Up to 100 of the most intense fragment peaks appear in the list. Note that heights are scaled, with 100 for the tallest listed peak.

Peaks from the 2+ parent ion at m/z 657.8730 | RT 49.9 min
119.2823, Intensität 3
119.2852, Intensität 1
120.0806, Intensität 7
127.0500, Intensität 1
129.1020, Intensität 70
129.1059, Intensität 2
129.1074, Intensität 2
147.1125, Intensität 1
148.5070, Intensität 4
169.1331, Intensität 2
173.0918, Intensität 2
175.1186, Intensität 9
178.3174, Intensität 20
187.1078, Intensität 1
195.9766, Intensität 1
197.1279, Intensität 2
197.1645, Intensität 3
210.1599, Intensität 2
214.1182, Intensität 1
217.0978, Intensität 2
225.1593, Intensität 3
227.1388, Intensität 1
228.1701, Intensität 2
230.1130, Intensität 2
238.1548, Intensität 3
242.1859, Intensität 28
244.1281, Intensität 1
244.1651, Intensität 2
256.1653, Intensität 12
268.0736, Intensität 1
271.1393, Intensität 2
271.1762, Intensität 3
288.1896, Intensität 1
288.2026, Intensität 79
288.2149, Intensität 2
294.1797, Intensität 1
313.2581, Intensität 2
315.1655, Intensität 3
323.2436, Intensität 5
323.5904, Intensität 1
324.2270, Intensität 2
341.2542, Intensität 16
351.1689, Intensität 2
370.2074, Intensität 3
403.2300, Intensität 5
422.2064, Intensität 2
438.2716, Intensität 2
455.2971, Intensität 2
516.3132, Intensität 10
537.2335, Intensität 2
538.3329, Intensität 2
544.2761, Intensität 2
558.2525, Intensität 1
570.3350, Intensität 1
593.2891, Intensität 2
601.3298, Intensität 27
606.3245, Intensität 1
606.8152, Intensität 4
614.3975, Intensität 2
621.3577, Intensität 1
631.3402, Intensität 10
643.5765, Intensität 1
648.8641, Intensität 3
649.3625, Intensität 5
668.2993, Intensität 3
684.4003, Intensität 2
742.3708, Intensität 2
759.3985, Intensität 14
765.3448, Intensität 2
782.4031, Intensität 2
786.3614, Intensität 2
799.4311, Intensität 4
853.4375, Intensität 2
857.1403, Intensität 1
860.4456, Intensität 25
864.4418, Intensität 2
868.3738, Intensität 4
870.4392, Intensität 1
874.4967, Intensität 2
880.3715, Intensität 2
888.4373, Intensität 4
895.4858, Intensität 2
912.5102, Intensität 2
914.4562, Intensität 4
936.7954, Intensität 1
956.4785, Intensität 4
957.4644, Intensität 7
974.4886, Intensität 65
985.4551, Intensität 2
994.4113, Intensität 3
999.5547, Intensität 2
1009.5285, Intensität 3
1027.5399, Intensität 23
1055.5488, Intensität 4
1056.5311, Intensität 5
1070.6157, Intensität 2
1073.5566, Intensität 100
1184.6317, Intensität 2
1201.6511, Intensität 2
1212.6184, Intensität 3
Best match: LKVNTQDIDLR (firm)
Modified residues: none | Chemical formula: C56H99N17O19 | Monoisotopic mass: 1313.7303 Da | Bond coverage: 10 of 10 | Observed mass: 1313.731 Da
Fragment annotation: y1 175.1186, y2 288.2026, y3 403.2300, y4 516.3132, y5 631.3402, y6 759.3985, y7 860.4456, y8 974.4886, y9 1073.5566, y10 1201.6511, y10++ 601.3298, b2 242.1859, b3 341.2542, b4 455.2971, b6 684.4003, b7 799.4311, b8 912.5102, b9 1027.5399, y2-NH3 271.1762, y6-NH3 742.3708, y8-H2O 956.4785, y8-NH3 957.4644, y9-H2O 1055.5488, y9-NH3 1056.5311, y10-NH3 1184.6317, b2-NH3 225.1593, b3-H2O 323.2436, b3-NH3 324.2270, b4-NH3 438.2716, b5-H2O 538.3329, b7-NH3 782.4031, b8-NH3 895.4858, b9-H2O 1009.5285, a3 313.2581, precursor-H2O++ 648.8641, precursor-NH3++ 649.3625, internal-VN 214.1182, internal-KV 228.1701, internal-TQ 230.1130, internal-VNT 315.1655

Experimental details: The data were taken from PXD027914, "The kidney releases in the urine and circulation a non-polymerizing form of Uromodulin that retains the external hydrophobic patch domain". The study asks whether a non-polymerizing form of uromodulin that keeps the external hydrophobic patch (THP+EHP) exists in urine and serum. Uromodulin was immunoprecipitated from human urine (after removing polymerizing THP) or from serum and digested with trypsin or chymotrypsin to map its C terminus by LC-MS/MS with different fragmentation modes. Sample conditions: organism: Homo sapiens; method: Orbitrap Fusion Lumos, trypsin digest, EThcD. Enzyme used for proteolysis: trypsin. The experiment used HCD for fragmentation.